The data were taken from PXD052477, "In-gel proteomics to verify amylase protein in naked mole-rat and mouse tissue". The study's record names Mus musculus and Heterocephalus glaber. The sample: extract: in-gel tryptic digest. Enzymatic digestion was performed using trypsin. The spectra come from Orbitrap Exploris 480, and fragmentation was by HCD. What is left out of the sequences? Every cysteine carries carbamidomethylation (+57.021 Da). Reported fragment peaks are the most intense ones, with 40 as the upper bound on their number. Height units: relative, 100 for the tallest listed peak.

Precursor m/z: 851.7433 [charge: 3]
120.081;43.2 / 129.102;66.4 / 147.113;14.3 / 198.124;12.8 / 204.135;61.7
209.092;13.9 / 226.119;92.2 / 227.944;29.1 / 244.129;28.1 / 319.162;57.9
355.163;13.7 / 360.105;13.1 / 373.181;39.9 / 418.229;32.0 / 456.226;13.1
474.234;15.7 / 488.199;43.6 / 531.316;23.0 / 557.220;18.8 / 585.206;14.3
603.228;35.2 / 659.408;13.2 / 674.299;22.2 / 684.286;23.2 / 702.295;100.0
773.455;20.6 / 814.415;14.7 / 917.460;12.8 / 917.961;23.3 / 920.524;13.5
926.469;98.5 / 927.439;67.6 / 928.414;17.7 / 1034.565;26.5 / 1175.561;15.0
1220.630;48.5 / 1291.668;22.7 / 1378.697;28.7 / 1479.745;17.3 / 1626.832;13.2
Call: DKEDDVPQFTSAGENFNKLVDGK
Estimated probability: 0.99
Modifications: none | Calculated mass: 2552.2031 Da | Mass error: +2.0 ppm | Cleavages seen: 18 of 22 | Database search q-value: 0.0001 | Order taken from the database: D1-K2, E3-D4, P7-Q8, G13-E14
Fragment matches:
Imm-F 120.081
y1-H2O 129.102
y1 147.113
y2 204.135
b2-H2O 226.119
b2 244.129
y3 319.162
b3-H2O 355.163
int EDD 360.105
y4 418.229
int PQFT 474.234
b4 488.199
y5 531.316
b5 603.228
y6 659.408
a6 674.299
b6-H2O 684.286
b6 702.295
y7 773.455
y17-H2O^2+ 917.460
y17-NH3^2+ 917.961
y8 920.524
y17^2+ 926.469
y9 1034.565
b21^2+ 1175.561
y11 1220.630
y12 1291.668
y13 1378.697
y14 1479.745
y15 1626.832